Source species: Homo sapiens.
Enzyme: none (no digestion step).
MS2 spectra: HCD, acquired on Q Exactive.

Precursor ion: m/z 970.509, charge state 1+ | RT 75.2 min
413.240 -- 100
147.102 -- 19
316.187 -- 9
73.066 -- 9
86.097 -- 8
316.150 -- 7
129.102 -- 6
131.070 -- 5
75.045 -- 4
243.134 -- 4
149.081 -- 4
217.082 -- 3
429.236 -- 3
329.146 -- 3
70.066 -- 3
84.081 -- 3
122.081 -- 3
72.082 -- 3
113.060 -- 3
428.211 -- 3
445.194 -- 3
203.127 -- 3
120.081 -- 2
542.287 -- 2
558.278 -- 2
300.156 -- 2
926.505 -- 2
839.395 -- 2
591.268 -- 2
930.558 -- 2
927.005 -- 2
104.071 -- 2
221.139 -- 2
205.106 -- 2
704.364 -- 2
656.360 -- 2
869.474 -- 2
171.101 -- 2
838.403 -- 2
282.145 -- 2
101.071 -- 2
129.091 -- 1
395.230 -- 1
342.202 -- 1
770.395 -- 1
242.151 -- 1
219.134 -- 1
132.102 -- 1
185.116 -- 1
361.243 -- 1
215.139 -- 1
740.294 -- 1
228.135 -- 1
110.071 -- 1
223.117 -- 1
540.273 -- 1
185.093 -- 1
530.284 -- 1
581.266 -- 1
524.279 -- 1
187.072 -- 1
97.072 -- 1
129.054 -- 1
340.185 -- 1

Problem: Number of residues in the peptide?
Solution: It contains 9 residues.

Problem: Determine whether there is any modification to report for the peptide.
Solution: No modification to report.

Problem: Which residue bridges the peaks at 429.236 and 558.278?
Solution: Gap: 129.042 | Match: glutamate (E) | Residue mass: 129.043

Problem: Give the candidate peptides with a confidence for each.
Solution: SEVIEPPSL
Chance of being right: 0.99

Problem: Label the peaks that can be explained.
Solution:
70.066,P immonium
72.082,V immonium
86.097,L/I immonium
132.102,y1
185.093,int. PS
215.139,int. IE-CO
217.082,b2
219.134,y2
243.134,int. IE
282.145,int. PPS
316.150,b3
316.187,y3
340.185,int. IEP
342.202,int. EVI
395.230,y4-H2O
413.240,y4
429.236,b4
530.284,a5
542.287,y5
558.278,b5

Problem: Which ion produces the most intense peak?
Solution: The ion observed at m/z 413.240 is y4. It represents the last 4 residues (PPSL), charge 1+.

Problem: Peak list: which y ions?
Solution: y1, y2, y3, y4 and y5.

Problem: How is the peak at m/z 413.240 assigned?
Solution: m/z 413.240 is labelled y4, which refers to the last 4 residues (PPSL), charge 1+.